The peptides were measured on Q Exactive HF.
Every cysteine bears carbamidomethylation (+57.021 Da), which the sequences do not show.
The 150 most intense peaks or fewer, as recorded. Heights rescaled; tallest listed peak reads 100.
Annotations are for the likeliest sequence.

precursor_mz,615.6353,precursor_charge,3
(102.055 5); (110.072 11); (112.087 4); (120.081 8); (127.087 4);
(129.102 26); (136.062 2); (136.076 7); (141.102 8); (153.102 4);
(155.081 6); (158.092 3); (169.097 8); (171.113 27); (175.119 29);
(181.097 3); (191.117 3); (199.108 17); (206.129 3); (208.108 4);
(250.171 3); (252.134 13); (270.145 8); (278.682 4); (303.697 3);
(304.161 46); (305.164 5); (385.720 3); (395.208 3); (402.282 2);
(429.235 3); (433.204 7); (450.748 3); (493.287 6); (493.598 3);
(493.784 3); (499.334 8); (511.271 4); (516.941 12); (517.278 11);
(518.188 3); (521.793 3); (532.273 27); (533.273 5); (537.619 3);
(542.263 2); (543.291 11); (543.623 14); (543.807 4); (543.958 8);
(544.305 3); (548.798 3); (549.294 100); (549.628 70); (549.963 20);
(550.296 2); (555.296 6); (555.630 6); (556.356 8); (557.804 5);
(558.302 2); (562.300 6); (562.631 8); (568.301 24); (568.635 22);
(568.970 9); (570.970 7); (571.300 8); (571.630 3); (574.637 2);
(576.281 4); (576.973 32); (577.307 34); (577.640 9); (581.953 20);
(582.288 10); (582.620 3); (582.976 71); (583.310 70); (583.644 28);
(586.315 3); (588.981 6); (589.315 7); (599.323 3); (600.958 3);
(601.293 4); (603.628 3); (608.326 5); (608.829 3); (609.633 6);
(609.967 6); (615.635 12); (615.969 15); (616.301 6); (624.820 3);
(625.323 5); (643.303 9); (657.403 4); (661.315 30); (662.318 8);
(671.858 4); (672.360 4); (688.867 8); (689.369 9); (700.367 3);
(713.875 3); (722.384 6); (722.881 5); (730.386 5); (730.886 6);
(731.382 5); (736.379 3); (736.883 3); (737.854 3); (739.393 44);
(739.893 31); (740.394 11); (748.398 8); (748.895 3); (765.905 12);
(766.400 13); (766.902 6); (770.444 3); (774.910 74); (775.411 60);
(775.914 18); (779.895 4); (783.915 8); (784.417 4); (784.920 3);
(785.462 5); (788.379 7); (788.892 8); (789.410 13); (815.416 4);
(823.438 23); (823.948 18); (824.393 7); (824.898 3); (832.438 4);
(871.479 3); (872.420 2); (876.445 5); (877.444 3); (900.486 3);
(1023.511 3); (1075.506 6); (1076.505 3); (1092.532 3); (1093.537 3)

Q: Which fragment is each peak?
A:
102.055: E immonium
112.087: R-NH3 immonium
120.081: F immonium
141.102: int PA-CO
158.092: y1-NH3
169.097: int PA
171.113: a2
175.119: y1
181.097: b2-H2O
199.108: b2
252.134: b3-H2O
270.145: b3
304.161: y2
305.164: y2 iso1
395.208: y6++
433.204: y3
532.273: y4
533.273: y4 iso1
543.807: b10-H3PO4++
544.305: b10-H3PO4++ iso1
581.953: y14+++
582.288: y14+++ iso1
582.620: y14+++ iso2
582.976: precursor-H3PO4+++
583.310: precursor-H3PO4+++ iso1
583.644: precursor-H3PO4+++ iso2
608.326: b11-H3PO4++
608.829: b11-H3PO4++ iso1
609.633: precursor-H2O+++
609.967: precursor-H2O+++ iso1
615.635: precursor+++
615.969: precursor+++ iso1
616.301: precursor+++ iso2
624.820: y10-H3PO4++
625.323: y10-H3PO4++ iso1
643.303: y5-H2O
661.315: y5
662.318: y5 iso1
688.867: y11-H3PO4++
689.369: y11-H3PO4++ iso1
722.384: b13-H3PO4++
722.881: b13-H3PO4++ iso1
737.854: y11++
739.393: y12-H3PO4++
739.893: y12-H3PO4++ iso1
740.394: y12-H3PO4++ iso2
774.910: y13-H3PO4++
775.411: y13-H3PO4++ iso1
775.914: y13-H3PO4++ iso2
788.379: y12++
788.892: y12++ iso1
789.410: y6
823.438: y14-H3PO4++
823.948: y14-H3PO4++ iso1
871.479: b8-H3PO4
872.420: y14++
876.445: y7
877.444: y7 iso1
1023.511: y8
1092.532: y9-H3PO4
1093.537: y9-H3PO4 iso1

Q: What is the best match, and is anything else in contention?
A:
- TPATKRS(+79.97)FSKEVEER (probable, 95%)